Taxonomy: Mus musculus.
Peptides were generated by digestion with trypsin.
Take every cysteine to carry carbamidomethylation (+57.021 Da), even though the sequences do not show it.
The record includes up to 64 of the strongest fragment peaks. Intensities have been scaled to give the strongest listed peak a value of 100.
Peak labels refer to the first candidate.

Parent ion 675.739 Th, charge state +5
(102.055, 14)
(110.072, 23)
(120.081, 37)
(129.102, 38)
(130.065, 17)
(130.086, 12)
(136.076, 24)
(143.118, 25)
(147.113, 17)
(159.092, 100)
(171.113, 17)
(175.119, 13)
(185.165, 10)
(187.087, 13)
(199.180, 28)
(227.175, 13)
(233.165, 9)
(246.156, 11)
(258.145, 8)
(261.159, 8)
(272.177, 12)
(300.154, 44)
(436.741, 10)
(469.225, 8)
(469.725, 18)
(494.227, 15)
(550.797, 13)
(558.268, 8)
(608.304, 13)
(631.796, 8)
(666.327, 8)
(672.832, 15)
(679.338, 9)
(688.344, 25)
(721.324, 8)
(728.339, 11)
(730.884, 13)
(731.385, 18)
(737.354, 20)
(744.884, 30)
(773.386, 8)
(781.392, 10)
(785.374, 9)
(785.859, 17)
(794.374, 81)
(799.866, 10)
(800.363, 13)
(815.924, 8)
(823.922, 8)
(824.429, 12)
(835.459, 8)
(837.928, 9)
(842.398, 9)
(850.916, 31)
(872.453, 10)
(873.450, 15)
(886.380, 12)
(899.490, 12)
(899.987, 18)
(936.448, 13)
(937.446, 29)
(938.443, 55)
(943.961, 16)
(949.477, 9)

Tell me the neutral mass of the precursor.
Mass (neutral) 3373.659 Da, computed as (m/z − 1.00728) × 5.

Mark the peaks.
147.113 -> y1, 494.227 -> y4, 550.797 -> y9(2+), 672.832 -> y11(2+), 737.354 -> y12(2+), 794.374 -> y13(2+), 850.916 -> y14(2+), 943.961 -> y15(2+), 171.113 -> b2, 886.380 -> b7, 558.268 -> b9(2+), 631.796 -> b10(2+), 688.344 -> b11(2+), 744.884 -> b12(2+), 837.928 -> b13(2+), 129.102 -> y1-H2O, 130.086 -> y1-NH3, 258.145 -> y2-H2O, 728.339 -> y12-H2O(2+), 785.374 -> y13-H2O(2+), 785.859 -> y13-NH3(2+), 842.398 -> y14-NH3(2+), 679.338 -> b11-H2O(2+), 143.118 -> a2, 199.180 -> internal LI-CO, 227.175 -> internal LI, 233.165 -> internal FL-CO, 261.159 -> internal FL, 102.055 -> immonium E, 110.072 -> immonium H, 120.081 -> immonium F, 136.076 -> immonium Y, 159.092 -> immonium W

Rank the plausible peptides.
GIWHNYDKTFLIWINEEDHTRVISMEK
Probability correct: 0.99
Next best: none

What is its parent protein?
Creatine kinase S-type, mitochondrial (Ckmt2, Q6P8J7), residues 250 to 276.